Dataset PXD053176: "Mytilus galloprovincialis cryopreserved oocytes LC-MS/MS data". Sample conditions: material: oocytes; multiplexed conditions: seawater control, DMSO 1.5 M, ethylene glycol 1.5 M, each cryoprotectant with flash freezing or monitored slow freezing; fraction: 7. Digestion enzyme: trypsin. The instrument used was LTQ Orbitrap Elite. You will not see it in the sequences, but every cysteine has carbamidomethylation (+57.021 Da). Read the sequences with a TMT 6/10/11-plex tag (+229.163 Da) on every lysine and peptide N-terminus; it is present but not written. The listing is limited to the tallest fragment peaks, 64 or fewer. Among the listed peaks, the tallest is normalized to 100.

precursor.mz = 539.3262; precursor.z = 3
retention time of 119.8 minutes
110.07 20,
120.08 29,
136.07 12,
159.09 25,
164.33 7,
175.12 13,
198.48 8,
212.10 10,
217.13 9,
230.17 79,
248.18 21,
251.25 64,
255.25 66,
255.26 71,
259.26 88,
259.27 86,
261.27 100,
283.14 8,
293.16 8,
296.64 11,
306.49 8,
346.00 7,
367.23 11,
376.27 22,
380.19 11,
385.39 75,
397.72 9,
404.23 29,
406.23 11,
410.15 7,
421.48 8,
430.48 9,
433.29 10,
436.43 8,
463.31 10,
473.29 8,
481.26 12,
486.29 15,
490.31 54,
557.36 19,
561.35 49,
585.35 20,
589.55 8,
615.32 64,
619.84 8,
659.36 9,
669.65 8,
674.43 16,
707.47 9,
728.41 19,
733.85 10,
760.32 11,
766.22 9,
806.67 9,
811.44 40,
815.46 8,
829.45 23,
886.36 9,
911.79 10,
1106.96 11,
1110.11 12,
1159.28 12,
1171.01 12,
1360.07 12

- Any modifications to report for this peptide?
  No.

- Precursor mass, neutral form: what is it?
  Taking the proton mass 1.00728 off the m/z and then multiplying by 3 gives 1614.957 Da.

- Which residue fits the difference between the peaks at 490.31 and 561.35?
  Observed 71.04, residue mass 71.04, matched to alanine (A).

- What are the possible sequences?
  SSPNLTILAGGK, probability 99%

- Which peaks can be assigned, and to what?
  230.17 tag ion, 376.27 y1, 404.23 b2, 433.29 y2, 473.29 a3, 490.31 y3, 561.35 y4, 615.32 b4, 674.43 y5, 728.41 b5, 811.44 b6-H2O, 829.45 b6